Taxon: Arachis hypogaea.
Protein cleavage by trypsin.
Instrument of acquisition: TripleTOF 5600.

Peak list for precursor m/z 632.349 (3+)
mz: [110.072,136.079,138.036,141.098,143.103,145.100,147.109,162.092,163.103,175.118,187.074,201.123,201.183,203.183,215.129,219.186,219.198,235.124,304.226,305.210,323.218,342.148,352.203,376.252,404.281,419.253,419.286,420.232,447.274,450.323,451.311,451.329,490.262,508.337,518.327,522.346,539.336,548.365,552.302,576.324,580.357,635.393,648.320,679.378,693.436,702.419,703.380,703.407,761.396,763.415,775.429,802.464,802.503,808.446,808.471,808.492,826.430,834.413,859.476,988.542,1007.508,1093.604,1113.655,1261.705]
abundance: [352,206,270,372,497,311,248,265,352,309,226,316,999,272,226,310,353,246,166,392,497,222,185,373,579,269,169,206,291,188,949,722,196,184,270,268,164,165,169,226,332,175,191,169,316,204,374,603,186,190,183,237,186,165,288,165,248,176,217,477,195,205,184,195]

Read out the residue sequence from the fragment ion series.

With a charge of 3+, the precursor at m/z 632.349 amounts to 1894.025 Da as a neutral molecule.

y series from the C-terminal end, starting value H2O + H+ (19.018):
y1 451.311: +432.293 = K(+304.21)
y2 580.357: +129.046 = E
y3 693.436: +113.079 = L/I
y4 808.471: +115.035 = D
y? 1093.604: +285.133 = a gap (could be E + R, or V + W, in either order)
Gap from the last y ion to MH+: 801.43 = an unresolved gap

b ladder, read from the N-terminal end, beginning with a proton (1.007):
b1 376.252: +375.245 = A with the terminal +304.21
b3 518.327: +142.075 = maybe A + A
b5 703.407: +185.080 = a gap (could be A + N, or G + Q, in either order)
b6 802.464: +99.057 = V
b? 988.542: +186.078 = a gap (could be W, or A + D, or E + G, in either order)

b 988.542 plus y 808.471 differs from the neutral mass plus two protons by 99.03 = V

Sequence with mass gaps: (+304.21)-A[142.075][185.080]V[186.078]VDLEK(+304.21). L = Leu or Ile.

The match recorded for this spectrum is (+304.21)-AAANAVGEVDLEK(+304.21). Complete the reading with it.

- AA: calculated 142.074, observed 142.075
- NA: calculated 185.080, observed 185.080
- GE: calculated 186.064, observed 186.078
The whole peptide comes to 1894.062 Da, against 1894.025 measured.

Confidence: confident
What each peak is: 451.311 -> y(1); 703.407 -> b(5); 988.542 -> b(8); 305.210 -> whole tag; 376.252 -> b(1); 580.357 -> y(2); 693.436 -> y(3); 808.471 -> y(4); 518.327 -> b(3); 802.464 -> b(6); 1093.604 -> y(7); 419.286 -> a(2)